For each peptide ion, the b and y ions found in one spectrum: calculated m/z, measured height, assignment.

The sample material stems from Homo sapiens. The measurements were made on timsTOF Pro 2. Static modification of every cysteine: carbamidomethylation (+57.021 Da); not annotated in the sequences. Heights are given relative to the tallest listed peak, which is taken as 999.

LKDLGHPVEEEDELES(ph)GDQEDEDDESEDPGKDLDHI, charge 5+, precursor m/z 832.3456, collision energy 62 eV
242.186	397 b2
269.161	378 y2
357.213	294 b3
384.188	462 y3
399.211	271 y7++
447.738	411 y8++
495.274	280 b9++
497.272	388 y4
505.251	434 y9++
559.796	420 b10++
569.772	397 y10++
612.299	383 y5
613.288	299 y11++
624.317	285 b11++
664.378	999 b6
677.810	131 y12++
681.830	602 b12++
735.323	532 y13++
740.394	84 y6
746.352	458 b13++
761.430	84 b7
792.837	415 y14++
797.415	728 y7
802.894	98 b14++
857.358	401 y15++
860.499	290 b8
894.468	966 y8
914.871	714 y16++
979.393	299 y17++
979.425	388 b17++
989.541	303 b9
1009.495	266 y9
1036.938	280 b18++
1043.422	331 y18++
1100.935	261 y19++
1118.584	205 b10
1129.446	107 y20++
1138.537	205 y10
1225.570	345 y11
1247.627	42 b11
1287.524	247 b22++
1354.612	285 y12
1362.654	177 b12
1469.639	233 y13
1491.696	187 b13
1584.666	201 y14
1604.780	182 b14

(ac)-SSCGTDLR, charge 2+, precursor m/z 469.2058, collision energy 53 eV
175.119	630 y1
217.082	124 b2
288.203	202 y2
434.134	22 b4
504.278	124 y4
561.299	999 y5
721.330	348 y6
808.362	146 y7

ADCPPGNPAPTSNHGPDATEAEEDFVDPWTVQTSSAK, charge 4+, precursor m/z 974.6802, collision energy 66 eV
218.150	218 y2
305.182	228 y3
347.102	274 b3
392.214	562 y4
444.155	293 b4
493.262	674 y5
504.261	353 y9++
541.208	237 b5
552.788	994 y10++
598.229	218 b6
610.301	999 y11++
621.320	270 y6
712.272	911 b7
720.389	167 y7
733.370	93 y13++
821.436	395 y8
843.352	205 b17++
855.404	274 y15++
880.362	167 b9
977.415	409 b10
993.916	256 b20++
1007.516	228 y9
1029.435	316 b21++
1070.490	42 y19++
1093.956	376 b22++
1104.568	632 y10
1165.494	112 b12
1215.991	242 b24++
1219.595	414 y11
1240.559	237 y23++
1279.537	181 b13
1289.525	112 b25++
1318.664	232 y12
1339.059	228 b26++
1396.573	88 b27++
1465.732	93 y13
1580.759	98 y14
1838.844	144 y16
1986.825	88 b20

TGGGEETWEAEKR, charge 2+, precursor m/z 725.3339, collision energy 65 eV
216.098	556 b3
273.119	712 b4
303.214	443 y2
402.162	539 b5
432.257	295 y3
503.294	999 y4
531.205	278 b6
632.336	408 y5
818.416	217 y6
919.463	426 y7
947.374	226 b9
1048.506	182 y8
1177.548	408 y9
1234.570	200 y10
1291.591	87 y11
1348.613	408 y12

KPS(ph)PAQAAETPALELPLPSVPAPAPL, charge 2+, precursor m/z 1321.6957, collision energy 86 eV
226.155	601 b2
229.155	548 y2
300.192	488 y3
393.153	346 b3
397.245	533 y4
468.282	571 y5
561.243	473 b5
565.334	999 y6
664.403	293 y7
689.302	563 b6
760.339	383 b7
831.376	346 b8
848.488	488 y9
960.419	398 b9
1058.625	390 y11
1061.466	579 b10
1158.519	346 b11
1171.708	68 y12
1229.556	255 b12
1300.751	714 y13
1342.640	390 b13
1413.835	360 y14
1471.683	225 b14
1581.925	383 y16
1584.767	180 b15
1682.973	368 y17
1794.904	330 b17
1954.090	383 y20

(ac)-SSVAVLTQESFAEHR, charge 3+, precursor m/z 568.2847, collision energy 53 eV
217.082	428 b2
312.178	467 y2
316.150	519 b3
387.187	714 b4
441.220	999 y3
486.256	65 b5
502.233	610 y8++
512.258	519 y4
552.757	428 y9++
659.326	610 y5
746.358	856 y6
875.401	746 y7
1003.459	753 y8
1104.507	629 y9
1217.591	539 y10
1316.659	58 y11

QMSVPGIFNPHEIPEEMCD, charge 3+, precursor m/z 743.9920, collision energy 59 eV
260.106	374 b2
294.075	999 y2
347.138	827 b3
425.116	306 y3
446.207	515 b4
554.159	435 y4
600.281	392 b6
628.750	374 y10++
713.365	153 b7
725.861	423 b13++
780.254	300 y6
968.950	135 b17++
1071.529	282 b10
1208.588	55 b11
1256.492	282 y10
1337.631	337 b12
1450.715	245 b13
1547.767	221 b14

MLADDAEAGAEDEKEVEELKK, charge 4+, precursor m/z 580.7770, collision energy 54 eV
245.132	327 b2
275.208	455 y2
316.169	246 b3
388.292	303 y3
431.196	204 b4
501.795	388 y8++
517.334	265 y4
546.223	999 b5
566.316	398 y9++
617.260	450 b6
623.830	256 y10++
646.377	213 y5
688.351	246 y11++
723.870	204 y12++
745.445	156 y6
746.303	232 b7
752.380	701 y13++
787.899	289 y14++
874.488	223 y7
1002.583	284 y8
1131.626	90 y9
1246.652	265 y10
1318.510	407 b13
1375.695	90 y11
1446.732	199 y12
1503.754	180 y13
1674.716	90 b16

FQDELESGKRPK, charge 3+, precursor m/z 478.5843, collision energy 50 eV
244.166	558 y2
391.161	391 b3
400.267	507 y3
585.383	456 y5
672.415	369 y6
801.458	999 y7
914.542	166 y8
1043.584	138 y9
1158.611	434 y10

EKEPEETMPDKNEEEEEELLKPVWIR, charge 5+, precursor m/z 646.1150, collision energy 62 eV
175.119	181 y1
387.187	507 b3
474.282	236 y3
573.351	83 y4
613.283	102 b5
670.404	999 y5
742.325	201 b6
798.498	134 y6
911.583	79 y7
1024.667	87 y8
1153.709	87 y9
1282.752	71 y10
1540.837	39 y12
1669.880	173 y13